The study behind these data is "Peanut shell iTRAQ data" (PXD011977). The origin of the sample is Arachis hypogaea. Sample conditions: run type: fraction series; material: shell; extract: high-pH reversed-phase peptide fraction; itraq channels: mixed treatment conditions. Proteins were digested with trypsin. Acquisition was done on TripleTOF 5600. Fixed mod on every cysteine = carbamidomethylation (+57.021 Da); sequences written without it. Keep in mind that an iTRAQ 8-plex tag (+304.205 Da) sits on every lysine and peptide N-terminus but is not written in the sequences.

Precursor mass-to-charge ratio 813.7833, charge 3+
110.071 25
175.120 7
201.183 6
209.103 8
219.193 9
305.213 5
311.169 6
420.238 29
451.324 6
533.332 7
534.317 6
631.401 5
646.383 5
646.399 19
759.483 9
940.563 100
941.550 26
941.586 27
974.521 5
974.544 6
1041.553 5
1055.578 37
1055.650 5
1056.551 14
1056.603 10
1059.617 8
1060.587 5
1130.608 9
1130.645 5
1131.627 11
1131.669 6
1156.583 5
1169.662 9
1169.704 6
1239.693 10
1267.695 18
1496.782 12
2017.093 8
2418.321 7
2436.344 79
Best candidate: VVEADGVPLVDTEALHAMIR
Estimated confidence: possible
Other candidates: DPQRPVCKVGDFGLSR (unlikely)
Measured neutral mass: 2438.328 Da
Assigned peaks (best match):
110.07 → H immonium
175.12 → y(1)
305.21 → cleaved tag
974.54 → b(7)
1041.55 → y(9)
1156.58 → y(10)